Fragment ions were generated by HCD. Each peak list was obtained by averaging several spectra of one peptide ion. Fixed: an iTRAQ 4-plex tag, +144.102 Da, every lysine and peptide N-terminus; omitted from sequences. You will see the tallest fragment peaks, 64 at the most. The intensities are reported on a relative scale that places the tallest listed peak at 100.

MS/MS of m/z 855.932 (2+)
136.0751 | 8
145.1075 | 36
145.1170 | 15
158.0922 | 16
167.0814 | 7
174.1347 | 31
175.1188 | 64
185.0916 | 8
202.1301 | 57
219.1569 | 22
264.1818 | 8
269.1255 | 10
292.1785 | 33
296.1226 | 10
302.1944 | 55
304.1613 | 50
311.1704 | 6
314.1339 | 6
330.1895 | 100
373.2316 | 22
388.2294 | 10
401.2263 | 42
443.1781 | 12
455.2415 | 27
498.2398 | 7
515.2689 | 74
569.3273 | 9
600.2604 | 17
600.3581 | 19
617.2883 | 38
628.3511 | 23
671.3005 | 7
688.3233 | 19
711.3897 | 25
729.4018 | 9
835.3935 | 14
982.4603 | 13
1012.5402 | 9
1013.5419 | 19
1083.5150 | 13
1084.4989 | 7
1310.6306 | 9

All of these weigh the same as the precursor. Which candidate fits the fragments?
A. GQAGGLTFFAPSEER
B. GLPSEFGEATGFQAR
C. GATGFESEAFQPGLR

A
Matched b and y ions per candidate: 14 for A, 4 for B and 2 for C.

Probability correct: 99%
Fragment ions: intact tag (145.11) | y1-NH3 (158.09) | int PS-H2O (167.08) | a1 (174.13) | y1 (175.12) | int PS (185.09) | b1 (202.13) | int PSE-H2O (296.12) | a2 (302.19) | y2 (304.16) | int PSE (314.13) | b2 (330.19) | a3 (373.23) | b3 (401.23) | int PSEE (443.18) | b5-NH3 (498.24) | b5 (515.27) | y5-NH3 (600.26) | a6 (600.36) | y5 (617.29) | b6 (628.35) | y6-NH3 (671.30) | y6 (688.32) | b7-H2O (711.39) | b7 (729.40) | y7 (835.39) | y8 (982.46) | y9 (1083.52) | y12 (1310.63)